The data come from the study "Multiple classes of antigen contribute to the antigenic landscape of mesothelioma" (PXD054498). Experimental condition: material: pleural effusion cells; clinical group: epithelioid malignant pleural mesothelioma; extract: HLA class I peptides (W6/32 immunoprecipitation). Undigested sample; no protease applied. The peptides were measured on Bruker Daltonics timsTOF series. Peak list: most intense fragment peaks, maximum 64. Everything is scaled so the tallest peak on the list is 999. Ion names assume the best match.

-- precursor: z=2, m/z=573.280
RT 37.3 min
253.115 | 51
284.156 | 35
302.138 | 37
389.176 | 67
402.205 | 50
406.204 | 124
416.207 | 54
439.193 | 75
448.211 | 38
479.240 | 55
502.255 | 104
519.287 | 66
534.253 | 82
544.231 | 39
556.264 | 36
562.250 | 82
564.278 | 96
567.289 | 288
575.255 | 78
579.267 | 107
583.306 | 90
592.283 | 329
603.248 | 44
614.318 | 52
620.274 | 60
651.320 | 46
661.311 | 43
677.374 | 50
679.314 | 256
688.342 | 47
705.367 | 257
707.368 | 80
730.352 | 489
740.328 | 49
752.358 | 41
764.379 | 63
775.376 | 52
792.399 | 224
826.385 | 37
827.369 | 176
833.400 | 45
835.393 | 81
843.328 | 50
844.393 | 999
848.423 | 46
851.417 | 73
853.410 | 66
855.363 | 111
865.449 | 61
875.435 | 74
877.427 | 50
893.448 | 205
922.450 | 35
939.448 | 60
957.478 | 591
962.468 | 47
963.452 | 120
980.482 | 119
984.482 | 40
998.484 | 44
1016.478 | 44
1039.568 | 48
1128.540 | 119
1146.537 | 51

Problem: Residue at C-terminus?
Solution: Phenylalanine (F)

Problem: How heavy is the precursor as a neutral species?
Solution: By the relation M = (m/z − 1.00728) × 2, M is 1144.545 Da.

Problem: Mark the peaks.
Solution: 253.12 -> y2, 284.16 -> y4^2, 402.21 -> int. KWS, 406.20 -> int. NYK, 416.21 -> b4, 439.19 -> y3, 479.24 -> y7^2, 519.29 -> int. INYK, 562.25 -> b5-17, 564.28 -> precursor-18^2, 567.29 -> y4, 579.27 -> b5, 592.28 -> int. NYKW, 707.37 -> b6, 730.35 -> y5, 826.39 -> y6-18, 827.37 -> y6-17, 844.39 -> y6, 865.45 -> a7, 875.44 -> b7-18, 893.45 -> b7, 939.45 -> y7-18, 957.48 -> y7, 962.47 -> b8-18, 963.45 -> b8-17, 980.48 -> b8

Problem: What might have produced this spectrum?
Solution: STINYKWSF (confidence 99%)

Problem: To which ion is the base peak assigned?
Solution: The identity of the m/z 844.393 peak is y6: the last 6 residues (NYKWSF), charge 1+.

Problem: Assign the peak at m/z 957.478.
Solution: Ion: y7. m/z: 957.478. Corresponds to the last 7 residues (INYKWSF), charge 1+.

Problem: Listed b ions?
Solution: b4, b5, b6, b7 and b8.